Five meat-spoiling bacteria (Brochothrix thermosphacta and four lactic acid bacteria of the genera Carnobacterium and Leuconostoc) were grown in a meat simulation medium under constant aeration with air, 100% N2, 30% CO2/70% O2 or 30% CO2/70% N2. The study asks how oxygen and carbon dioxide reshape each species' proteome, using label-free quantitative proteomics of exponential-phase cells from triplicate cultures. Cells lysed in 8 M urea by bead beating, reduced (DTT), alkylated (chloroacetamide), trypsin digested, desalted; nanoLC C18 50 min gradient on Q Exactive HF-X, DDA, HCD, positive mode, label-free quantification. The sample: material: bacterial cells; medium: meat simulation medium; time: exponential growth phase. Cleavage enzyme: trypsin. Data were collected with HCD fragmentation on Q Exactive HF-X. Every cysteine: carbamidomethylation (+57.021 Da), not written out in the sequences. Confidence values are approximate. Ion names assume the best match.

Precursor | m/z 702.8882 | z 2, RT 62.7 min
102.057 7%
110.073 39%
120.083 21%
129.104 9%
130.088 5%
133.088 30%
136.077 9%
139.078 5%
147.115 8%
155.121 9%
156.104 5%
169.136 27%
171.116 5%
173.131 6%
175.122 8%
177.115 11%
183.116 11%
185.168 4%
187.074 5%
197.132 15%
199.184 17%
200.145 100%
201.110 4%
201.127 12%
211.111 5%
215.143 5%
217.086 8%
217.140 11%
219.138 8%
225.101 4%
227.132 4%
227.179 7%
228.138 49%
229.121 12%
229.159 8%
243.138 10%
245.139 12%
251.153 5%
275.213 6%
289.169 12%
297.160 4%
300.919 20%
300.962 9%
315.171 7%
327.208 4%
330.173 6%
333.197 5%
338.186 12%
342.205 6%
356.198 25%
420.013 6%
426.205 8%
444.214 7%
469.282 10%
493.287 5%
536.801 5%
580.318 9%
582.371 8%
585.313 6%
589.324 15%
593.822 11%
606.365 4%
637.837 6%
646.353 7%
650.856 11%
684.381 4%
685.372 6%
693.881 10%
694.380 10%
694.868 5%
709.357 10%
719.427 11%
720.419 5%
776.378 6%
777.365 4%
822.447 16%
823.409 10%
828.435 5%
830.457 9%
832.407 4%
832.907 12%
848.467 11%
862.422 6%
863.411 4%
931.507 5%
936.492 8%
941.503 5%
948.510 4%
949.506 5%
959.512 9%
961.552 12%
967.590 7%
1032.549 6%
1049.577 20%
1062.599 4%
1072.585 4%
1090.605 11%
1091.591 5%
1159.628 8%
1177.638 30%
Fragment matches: {"y2": 219.138, "y3": 356.198, "y4": 469.282, "y5": 582.371, "y6": 719.427, "y7": 848.467, "y8": 961.552, "y9": 1090.605, "y10": 1177.638, "y10 2+": 589.324, "b2": 228.138, "b3": 315.171, "b4": 444.214, "b7": 823.409, "b8": 936.492, "b9": 1049.577, "b10 2+": 593.822, "y2-H2O": 201.127, "y3-H2O": 338.186, "y7-H2O": 830.457, "y9-H2O": 1072.585, "y9-H2O 2+": 536.801, "y10-H2O": 1159.628, "y10-H2O 2+": 580.318, "b2-NH3": 211.111, "b3-H2O": 297.160, "b4-H2O": 426.205, "b9-NH3": 1032.549, "b10-NH3 2+": 585.313, "a2": 200.145, "p-H2O 2+": 693.881, "p-NH3 2+": 694.380, "int. LSE": 330.173, "int. LEHL": 493.287, "imm(E)": 102.057, "imm(H)": 110.073}
Leading candidate: NLSELEHLLHSI, 99%
Modifications: none
Calculated mass: 1403.7409 Da
Error: +14.9 ppm
Explained intensity: 50%
Bonds covered: 9 of 11
Measured neutral mass: 1403.762 Da
Stretches of unproven order: N1-L2, S11-I12